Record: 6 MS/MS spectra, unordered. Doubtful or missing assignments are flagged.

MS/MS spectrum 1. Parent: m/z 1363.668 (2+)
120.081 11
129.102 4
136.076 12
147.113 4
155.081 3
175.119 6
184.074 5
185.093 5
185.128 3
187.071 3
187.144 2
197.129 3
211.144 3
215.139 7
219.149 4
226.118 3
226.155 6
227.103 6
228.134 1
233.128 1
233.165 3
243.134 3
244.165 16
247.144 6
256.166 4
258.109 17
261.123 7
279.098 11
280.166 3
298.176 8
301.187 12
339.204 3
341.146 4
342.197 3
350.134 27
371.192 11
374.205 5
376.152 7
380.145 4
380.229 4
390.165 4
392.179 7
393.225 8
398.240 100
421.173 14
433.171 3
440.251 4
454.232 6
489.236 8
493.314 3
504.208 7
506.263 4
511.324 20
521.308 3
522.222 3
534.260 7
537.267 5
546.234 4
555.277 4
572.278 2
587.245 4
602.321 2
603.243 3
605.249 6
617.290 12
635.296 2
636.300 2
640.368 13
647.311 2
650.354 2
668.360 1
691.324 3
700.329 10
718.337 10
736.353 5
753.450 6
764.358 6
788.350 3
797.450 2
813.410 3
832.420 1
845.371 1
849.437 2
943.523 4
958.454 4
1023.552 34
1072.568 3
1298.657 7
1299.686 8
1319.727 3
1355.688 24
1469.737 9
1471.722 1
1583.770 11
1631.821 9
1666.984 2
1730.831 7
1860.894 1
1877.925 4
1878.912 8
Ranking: {"YDAALTTLFFNNGPEEW[Trp->Kynurenin]IELPGPK": "90%"}
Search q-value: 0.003
Residues whose order the peaks leave open: Y1-D2, P14-E15
Peaks accounted for: y4 = 398.240, b3 = 350.134, y12 = 1355.688, y5 = 511.324, int. DAA = 258.109, y2 = 244.165, b4 = 421.173, y6 = 640.368, immonium Y = 136.076, y3 = 301.187, b6-H2O = 617.290, int. DAAL = 371.192, b2 = 279.098, immonium F = 120.081, y14 = 1583.770, b7-H2O = 718.337, y13 = 1469.737, y11 = 1298.657, b5 = 534.260, int. LT = 215.139, y15 = 1730.831, y7 = 753.450, y2-H2O = 226.155, int. PE = 227.103, b7 = 736.353, y16 = 1877.925, a5 = 506.263, y8 = 943.523, int. AAL = 256.166, y1 = 147.113, y1-H2O = 129.102, y4-H2O = 380.229, y9 = 1072.568, int. GP = 155.081, int. PEEW[Trp->Kynurenin]IE = 788.350, int. LT-H2O = 197.129, int. LP = 211.144, int. IE = 243.134, int. AL = 185.128, int. DA = 187.071, b8 = 849.437, int. LT-CO = 187.144, b6 = 635.296, y16-NH3 = 1860.894

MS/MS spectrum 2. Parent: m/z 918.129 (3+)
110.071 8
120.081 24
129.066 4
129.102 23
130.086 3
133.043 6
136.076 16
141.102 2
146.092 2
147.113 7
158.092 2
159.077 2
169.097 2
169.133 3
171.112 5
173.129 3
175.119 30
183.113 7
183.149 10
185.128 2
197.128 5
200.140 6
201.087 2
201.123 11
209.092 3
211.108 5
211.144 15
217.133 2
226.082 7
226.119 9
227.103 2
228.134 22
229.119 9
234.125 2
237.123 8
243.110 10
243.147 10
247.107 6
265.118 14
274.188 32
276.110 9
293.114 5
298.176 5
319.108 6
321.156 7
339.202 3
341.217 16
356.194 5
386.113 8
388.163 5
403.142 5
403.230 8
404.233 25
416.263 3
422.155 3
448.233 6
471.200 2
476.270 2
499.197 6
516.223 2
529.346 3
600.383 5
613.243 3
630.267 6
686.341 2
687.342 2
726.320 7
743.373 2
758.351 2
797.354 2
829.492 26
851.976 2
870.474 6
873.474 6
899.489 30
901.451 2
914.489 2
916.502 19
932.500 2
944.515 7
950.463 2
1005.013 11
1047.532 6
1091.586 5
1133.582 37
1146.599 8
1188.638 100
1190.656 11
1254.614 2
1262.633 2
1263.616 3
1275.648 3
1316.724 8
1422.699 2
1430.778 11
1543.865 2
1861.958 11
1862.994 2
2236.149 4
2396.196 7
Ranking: {"INQC[Carbamidomethyl]NLFC[Carbamidomethyl]SALNKPFDTQALQIR isolated at M+1": "99%"}
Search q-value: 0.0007
Residues whose order the peaks leave open: I1-N2, C8-A10, T17-Q18, Q21-I22
Peaks accounted for: y10 = 1188.638, y1 = 175.119, y7 = 829.492, immonium F = 120.081, b2 = 228.134, y17^2 = 1005.013, y16 = 1861.958, y12 = 1430.778, y11 = 1316.724, y8 = 944.515, b6-NH3 = 726.320, y20 = 2396.196, b4-NH3 = 499.197, b5 = 630.267, a2 = 200.140, int. C[Carbamidomethyl]SA = 319.108, immonium C(cam) = 133.043, b3 = 356.194, y5 = 600.383, int. C[Carbamidomethyl]NL = 388.163, b2-NH3 = 211.108, y9 = 1091.586, int. NQC[Carbamidomethyl] = 403.142, y19 = 2236.149, y3 = 416.263, b5-NH3 = 613.243, y4 = 529.346, y1-NH3 = 158.092, y13 = 1543.865, b4 = 516.223, y21^2 = 1262.633

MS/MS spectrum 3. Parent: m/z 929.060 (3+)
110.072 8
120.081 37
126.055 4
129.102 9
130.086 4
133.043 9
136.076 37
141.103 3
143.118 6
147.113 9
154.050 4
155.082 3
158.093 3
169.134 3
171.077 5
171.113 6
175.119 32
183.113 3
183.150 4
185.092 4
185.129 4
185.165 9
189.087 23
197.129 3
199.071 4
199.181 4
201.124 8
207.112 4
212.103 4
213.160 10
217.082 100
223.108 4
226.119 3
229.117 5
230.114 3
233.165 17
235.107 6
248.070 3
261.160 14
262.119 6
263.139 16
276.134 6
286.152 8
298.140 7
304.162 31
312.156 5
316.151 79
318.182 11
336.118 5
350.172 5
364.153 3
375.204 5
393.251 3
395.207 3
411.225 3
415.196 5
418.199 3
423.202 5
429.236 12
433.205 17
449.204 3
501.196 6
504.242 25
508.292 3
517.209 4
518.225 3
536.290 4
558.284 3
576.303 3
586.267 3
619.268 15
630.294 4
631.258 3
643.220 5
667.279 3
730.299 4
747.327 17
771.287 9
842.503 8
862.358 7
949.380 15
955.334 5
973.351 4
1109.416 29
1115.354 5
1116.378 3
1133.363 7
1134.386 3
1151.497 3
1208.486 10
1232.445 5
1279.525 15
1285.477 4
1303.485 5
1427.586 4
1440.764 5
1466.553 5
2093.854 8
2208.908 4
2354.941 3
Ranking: no reliable match

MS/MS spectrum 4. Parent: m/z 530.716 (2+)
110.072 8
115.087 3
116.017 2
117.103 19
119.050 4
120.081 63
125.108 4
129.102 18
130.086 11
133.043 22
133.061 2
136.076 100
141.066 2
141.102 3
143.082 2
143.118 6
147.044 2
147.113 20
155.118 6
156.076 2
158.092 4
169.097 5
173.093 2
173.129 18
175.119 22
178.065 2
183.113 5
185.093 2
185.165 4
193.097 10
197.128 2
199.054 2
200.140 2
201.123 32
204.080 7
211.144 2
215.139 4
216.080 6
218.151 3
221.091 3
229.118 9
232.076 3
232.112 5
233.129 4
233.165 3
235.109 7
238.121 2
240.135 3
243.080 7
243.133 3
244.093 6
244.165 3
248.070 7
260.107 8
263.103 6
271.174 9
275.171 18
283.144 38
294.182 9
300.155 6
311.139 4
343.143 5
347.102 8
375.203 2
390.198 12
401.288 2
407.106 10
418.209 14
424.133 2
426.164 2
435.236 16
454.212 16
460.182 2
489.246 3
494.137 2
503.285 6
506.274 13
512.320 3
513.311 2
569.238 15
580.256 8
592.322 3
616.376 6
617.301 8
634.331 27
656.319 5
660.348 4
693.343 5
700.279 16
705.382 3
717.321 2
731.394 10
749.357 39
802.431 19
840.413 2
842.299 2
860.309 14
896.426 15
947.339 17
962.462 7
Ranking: {"LSC[Carbamidomethyl]MDC[Carbamidomethyl]FK": "99%"}
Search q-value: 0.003
Residues whose order the peaks leave open: none
Peaks accounted for: immonium F = 120.081, b2 = 201.123, immonium C(cam) = 133.043, y1 = 147.113, y1-H2O = 129.102, a2 = 173.129, y7 = 947.339, y5 = 700.279, y3 = 454.212, y4 = 569.238, y6 = 860.309, y1-NH3 = 130.086, int. C[Carbamidomethyl]MD = 407.106, y2 = 294.182, b2-H2O = 183.113, b3-H2O = 343.143, y6-H2O = 842.299, int. SC[Carbamidomethyl]MD = 494.137

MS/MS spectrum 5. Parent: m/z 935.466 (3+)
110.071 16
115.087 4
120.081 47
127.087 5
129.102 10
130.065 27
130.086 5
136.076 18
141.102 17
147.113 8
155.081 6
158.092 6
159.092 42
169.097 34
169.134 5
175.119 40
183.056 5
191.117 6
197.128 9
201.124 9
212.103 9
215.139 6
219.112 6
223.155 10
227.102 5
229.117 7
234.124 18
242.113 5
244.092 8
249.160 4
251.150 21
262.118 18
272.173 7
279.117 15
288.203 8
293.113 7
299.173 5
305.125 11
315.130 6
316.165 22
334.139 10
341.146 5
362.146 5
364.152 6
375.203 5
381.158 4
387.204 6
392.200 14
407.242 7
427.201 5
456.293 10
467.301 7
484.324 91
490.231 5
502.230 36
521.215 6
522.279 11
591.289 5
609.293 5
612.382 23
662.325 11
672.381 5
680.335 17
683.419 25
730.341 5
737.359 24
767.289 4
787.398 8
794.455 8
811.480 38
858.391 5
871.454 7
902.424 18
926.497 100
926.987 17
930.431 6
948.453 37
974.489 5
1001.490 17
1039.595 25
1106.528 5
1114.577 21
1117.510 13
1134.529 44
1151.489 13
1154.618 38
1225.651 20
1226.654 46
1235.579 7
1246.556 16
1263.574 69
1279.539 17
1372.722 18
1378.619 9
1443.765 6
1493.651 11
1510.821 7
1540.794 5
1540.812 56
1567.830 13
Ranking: {"HLGVDSAGPNWEPAFADIDQAQPVIR isolated at M+1": "99%"}
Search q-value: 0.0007
Residues whose order the peaks leave open: H1-L2, G3-V4, D5-S6, P9-N10, P23-V24
Peaks accounted for: y8 = 926.497, y4 = 484.324, b12 = 1263.574, y14 = 1540.812, immonium F = 120.081, y11 13C = 1226.654, b11 = 1134.529, immonium W = 159.092, y1 = 175.119, y7 = 811.480, y10 = 1154.618, b10 = 948.453, int. PAFAD = 502.230, int. PA = 169.097, y6 = 683.419, y9 = 1039.595, b8 = 737.359, y5 = 612.382, int. PAF = 316.165, b2 = 251.150, y11 = 1225.651, y12 = 1372.722, int. PA-CO = 141.102, b7 = 680.335, b12-NH3 = 1246.556, immonium H = 110.071, b11-NH3 = 1117.510, b7-H2O = 662.325, int. FAD = 334.139, a2 = 223.155, int. PN = 212.103, int. DI-CO = 201.124, int. PV = 197.128, y2 = 288.203, y7-NH3 = 794.455, int. DQ = 244.092, y4-NH3 = 467.301, a12 = 1235.579, int. DI = 229.117, b4 = 407.242, y13 = 1443.765, int. GP = 155.081, int. DQA = 315.130, int. PAFA = 387.204, int. AF = 219.112, int. AF-CO = 191.117, y1-NH3 = 158.092, b6 = 609.293, int. PV-CO = 169.134, b6-H2O = 591.289, int. EP = 227.102, int. GP-CO = 127.087

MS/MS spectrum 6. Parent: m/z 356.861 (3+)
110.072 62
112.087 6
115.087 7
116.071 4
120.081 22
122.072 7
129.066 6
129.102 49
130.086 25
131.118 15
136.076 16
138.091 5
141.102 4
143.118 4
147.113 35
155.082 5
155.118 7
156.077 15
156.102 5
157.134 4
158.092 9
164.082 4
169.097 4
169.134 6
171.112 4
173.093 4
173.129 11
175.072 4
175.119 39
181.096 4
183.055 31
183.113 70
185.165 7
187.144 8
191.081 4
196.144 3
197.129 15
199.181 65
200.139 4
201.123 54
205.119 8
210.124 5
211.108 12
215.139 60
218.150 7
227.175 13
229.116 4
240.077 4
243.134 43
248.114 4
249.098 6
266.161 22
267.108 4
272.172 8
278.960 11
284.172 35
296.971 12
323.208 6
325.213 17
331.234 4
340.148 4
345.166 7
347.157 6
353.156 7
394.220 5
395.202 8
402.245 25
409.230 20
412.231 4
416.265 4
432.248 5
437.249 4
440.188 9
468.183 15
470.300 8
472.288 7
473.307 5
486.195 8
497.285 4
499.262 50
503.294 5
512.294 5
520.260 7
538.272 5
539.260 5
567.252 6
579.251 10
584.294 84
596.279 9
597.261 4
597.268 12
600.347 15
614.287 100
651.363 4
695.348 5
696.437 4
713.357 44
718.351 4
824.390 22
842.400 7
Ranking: {"LLEVN[Deamidated]SQHK": "99%"}
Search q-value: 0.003
Residues whose order the peaks leave open: none
Peaks accounted for: y5 = 614.287, a2 = 199.181, immonium H = 110.072, y4 = 499.262, y1-H2O = 129.102, y6 = 713.357, y2 = 284.172, y1 = 147.113, y1-NH3 = 130.086, y7-H2O = 824.390, y2-H2O = 266.161, int. N[Deamidated]SQH = 468.183, b2 = 227.175, y5-H2O = 596.279, y3-NH3 = 395.202, y7 = 842.400, int. SQH = 353.156, y3-H2O = 394.220, y6-H2O = 695.348, y5-NH3 = 597.261, y3 = 412.231

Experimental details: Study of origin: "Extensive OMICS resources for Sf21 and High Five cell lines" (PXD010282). Organisms in this study: Spodoptera frugiperda and Trichoplusia ni. Protease used: trypsin. These are deconvoluted peaks, so an ion of higher charge, the precursor included, can appear at its 1+ m/z.